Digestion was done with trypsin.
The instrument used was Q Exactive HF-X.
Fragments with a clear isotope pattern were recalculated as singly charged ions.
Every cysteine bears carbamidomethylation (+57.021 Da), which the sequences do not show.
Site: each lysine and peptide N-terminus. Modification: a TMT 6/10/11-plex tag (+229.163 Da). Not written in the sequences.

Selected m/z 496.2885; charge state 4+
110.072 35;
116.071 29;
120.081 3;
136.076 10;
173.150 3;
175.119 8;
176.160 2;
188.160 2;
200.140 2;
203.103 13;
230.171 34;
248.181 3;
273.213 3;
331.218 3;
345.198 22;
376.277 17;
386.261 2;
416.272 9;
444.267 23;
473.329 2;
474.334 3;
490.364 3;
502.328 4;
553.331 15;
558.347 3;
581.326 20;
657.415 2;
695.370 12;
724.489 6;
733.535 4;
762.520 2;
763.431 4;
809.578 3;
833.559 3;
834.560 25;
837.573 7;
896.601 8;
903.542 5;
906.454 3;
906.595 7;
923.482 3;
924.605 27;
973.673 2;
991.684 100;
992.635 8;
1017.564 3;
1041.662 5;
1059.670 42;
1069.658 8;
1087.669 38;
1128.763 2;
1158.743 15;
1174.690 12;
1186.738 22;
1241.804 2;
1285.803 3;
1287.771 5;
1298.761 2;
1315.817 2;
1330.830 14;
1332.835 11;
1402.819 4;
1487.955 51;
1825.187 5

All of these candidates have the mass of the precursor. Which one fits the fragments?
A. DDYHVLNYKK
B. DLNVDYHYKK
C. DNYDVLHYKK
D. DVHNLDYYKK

Option D, DVHNLDYYKK.

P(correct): 99%
What each peak is: 110.072 immonium H | 136.076 immonium Y | 230.171 whole tag | 345.198 b1 | 376.277 y1 | 416.272 a2 | 444.267 b2 | 553.331 a3 | 581.326 b3 | 695.370 b4 | 733.535 y2 | 896.601 y3 | 906.454 b6-NH3 | 923.482 b6 | 1059.670 y4 | 1174.690 y5 | 1287.771 y6